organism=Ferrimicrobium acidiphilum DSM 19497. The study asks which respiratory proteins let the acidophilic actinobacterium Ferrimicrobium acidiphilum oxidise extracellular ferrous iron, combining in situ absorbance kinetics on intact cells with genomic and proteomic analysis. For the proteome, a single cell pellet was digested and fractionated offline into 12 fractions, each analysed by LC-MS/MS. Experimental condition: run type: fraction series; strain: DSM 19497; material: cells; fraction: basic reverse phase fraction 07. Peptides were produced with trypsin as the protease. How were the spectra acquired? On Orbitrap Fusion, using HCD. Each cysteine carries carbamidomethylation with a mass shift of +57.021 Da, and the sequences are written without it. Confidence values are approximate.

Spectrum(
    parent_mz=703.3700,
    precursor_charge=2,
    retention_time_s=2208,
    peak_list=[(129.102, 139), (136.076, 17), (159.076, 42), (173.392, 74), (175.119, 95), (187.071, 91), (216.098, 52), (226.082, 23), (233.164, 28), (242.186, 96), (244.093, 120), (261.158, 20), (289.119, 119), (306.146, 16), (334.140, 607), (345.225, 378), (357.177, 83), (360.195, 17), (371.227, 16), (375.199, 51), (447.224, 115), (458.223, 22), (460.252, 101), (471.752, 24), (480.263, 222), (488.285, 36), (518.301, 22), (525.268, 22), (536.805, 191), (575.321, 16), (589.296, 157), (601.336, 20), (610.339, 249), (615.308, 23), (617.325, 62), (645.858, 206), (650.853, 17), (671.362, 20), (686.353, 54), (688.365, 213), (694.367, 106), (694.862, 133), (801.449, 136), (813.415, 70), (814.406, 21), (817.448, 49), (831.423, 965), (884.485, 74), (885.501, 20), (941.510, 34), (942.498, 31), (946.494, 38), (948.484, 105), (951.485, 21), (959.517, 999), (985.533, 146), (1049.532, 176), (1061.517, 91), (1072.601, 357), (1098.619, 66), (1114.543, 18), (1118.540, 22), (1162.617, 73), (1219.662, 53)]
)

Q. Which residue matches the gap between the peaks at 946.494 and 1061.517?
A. Subtraction gives 115.023, which matches the residue mass of aspartate (D) (115.027).

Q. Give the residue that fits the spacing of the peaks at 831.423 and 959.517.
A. Spacing 128.094 -> lysine (K), residue mass 128.095.

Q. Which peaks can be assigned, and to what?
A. 159.076 [a2] | 175.119 [y1] | 187.071 [b2] | 233.164 [internal-FL-CO] | 242.186 [internal-LK] | 261.158 [internal-FL] | 306.146 [a3] | 334.140 [b3] | 345.225 [y3] | 371.227 [internal-LKE] | 447.224 [b4] | 460.252 [y4] | 471.752 [y8-NH3(2+)] | 480.263 [y8(2+)] | 518.301 [internal-FLKE] | 536.805 [y9(2+)] | 575.321 [b5] | 589.296 [y5] | 601.336 [y10-H2O(2+)] | 610.339 [y10(2+)] | 645.858 [y11(2+)] | 686.353 [b6-H2O] | 694.367 [precursor-H2O(2+)] | 694.862 [precursor-NH3(2+)] | 813.415 [y7-H2O] | 817.448 [b7] | 831.423 [y7] | 941.510 [y8-H2O] | 942.498 [y8-NH3] | 946.494 [b8] | 959.517 [y8] | 1061.517 [b9] | 1072.601 [y9] | 1118.540 [b10] | 1219.662 [y10]

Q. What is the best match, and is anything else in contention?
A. DAFLKEIEDGIR (almost certain)
Probably mixed in: NELTM(+15.99)IAEIAER, charge 2, m/z 703.35; its peaks: 244.093 [b2] | 357.177 [b3] | 375.199 [y3] | 458.223 [b4] | 488.285 [y4] | 617.325 [y5] | 688.365 [y6] | 801.449 [y7] | 948.484 [y8] | 1049.532 [y9] | 1162.617 [y10]